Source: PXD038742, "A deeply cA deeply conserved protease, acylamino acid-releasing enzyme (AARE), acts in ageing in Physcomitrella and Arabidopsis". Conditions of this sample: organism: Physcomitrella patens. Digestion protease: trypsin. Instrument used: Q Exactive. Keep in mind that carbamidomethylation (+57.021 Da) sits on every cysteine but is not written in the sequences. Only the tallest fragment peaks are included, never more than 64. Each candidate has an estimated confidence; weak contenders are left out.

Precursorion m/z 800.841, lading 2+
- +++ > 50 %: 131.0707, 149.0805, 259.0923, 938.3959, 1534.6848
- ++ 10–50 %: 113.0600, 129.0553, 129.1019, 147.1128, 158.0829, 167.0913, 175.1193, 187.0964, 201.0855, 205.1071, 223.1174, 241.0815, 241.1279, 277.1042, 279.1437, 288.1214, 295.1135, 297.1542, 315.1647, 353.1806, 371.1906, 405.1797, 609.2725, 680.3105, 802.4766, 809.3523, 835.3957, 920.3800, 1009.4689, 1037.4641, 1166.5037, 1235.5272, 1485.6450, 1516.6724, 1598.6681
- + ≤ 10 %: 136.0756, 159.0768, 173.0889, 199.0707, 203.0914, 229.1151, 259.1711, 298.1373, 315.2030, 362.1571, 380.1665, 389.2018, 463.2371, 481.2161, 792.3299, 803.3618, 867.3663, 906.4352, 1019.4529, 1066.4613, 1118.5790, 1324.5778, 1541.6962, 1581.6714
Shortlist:
- HNQTGAAEEVESAEE: 99%
Formula: C63H97N19O30; Calculated monoisotopic mass: 1599.6649 Da; Bond coverage: 9 of 14; Neutral mass: 1599.667 Da; Residues whose order the peaks leave open: H1-Q3, G5-A6, S12-A13
Peaks accounted for:
259.0923: y2-H2O
277.1042: y2
288.1214: internal ESA
362.1571: b3-H2O
380.1665: b3
405.1797: b8++
481.2161: b4
609.2725: b6
680.3105: b7
792.3299: y7
809.3523: b8
920.3800: b9-H2O
938.3959: b9
1009.4689: a10
1019.4529: b10-H2O
1037.4641: b10
1166.5037: b11
1235.5272: b12-H2O
1324.5778: b13